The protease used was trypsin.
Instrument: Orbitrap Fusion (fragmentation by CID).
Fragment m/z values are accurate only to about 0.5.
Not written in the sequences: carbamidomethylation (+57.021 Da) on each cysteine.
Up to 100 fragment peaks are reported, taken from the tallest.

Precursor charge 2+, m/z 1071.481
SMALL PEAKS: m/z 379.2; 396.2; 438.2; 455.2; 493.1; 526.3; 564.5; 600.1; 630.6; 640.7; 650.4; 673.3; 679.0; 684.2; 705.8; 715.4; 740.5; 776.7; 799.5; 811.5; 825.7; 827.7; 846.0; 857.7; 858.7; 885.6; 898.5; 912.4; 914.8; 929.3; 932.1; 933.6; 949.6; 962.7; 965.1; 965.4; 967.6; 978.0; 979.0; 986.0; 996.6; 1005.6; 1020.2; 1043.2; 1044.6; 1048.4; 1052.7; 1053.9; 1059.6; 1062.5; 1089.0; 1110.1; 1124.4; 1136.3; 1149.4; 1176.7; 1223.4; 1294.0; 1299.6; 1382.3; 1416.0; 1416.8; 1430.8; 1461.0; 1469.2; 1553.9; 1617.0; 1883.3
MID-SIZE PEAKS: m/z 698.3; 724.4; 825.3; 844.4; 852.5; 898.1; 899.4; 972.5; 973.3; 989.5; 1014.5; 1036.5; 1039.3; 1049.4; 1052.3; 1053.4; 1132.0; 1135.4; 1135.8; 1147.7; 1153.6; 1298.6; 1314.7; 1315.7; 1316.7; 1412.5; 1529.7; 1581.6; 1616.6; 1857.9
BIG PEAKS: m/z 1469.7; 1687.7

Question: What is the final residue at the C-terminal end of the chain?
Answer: Lysine, K.

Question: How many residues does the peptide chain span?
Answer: It contains 20 residues.

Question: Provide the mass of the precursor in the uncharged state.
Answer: Computed: 2140.947 Da. Method: (m/z − 1.00728) × 2.

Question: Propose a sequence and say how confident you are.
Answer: NGIGIAM[Oxidation]GNYYFTCATTGSK
Confidence: high

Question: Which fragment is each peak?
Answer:
493.1 → y5
724.4 → y7
825.3 → y8
972.5 → y9
1135.4 → y10
1298.6 → y11
1412.5 → y12
1469.7 → y13
1616.6 → y14
1687.7 → y15
1857.9 → y17
986.0 → y18 2+
1014.5 → y19 2+
455.2 → b5
526.3 → b6
673.3 → b7
844.4 → b9
438.2 → b5-NH3
989.5 → b10-H2O
1062.5 → parent-H2O 2+
973.3 → y9 isotope